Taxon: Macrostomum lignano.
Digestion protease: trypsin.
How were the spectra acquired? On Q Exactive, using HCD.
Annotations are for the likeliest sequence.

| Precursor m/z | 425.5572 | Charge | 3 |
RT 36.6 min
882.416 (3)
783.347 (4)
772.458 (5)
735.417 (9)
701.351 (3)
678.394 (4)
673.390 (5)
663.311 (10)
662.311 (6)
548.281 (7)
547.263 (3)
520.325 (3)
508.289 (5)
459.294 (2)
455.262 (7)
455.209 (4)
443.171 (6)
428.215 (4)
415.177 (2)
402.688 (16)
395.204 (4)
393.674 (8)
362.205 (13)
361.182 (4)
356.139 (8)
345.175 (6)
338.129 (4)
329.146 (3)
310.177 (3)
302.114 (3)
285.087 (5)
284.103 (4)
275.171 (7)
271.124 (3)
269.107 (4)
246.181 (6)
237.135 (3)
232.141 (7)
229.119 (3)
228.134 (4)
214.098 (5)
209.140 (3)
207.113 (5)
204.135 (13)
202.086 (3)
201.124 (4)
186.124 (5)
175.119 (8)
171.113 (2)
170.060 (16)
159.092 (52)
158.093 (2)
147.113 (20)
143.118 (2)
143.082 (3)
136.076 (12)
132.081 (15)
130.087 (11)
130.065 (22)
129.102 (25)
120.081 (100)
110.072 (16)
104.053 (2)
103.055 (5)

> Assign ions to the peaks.
y1 at 147.113, y2 at 246.181, y4 at 459.294, y6 at 673.390, y7 at 772.458, y8^2 at 455.262, b6 at 701.351, y1-H2O at 129.102, y1-NH3 at 130.087, a2 at 207.113, VDN internal at 329.146, SMH-H2O internal at 338.129, SMH internal at 356.139, VVDN internal at 428.215, SMHV internal at 455.209, Imm-M at 104.053, Imm-H at 110.072, Imm-F at 120.081

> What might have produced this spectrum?
FSMHVVDNVVK
Estimated probability: 0.99
Likely interfering peptide: WDWSAGK [z=2] - y2 at 204.135, y3 at 275.171, b2 at 302.114, y4 at 362.205, y5 at 548.281, y6 at 663.311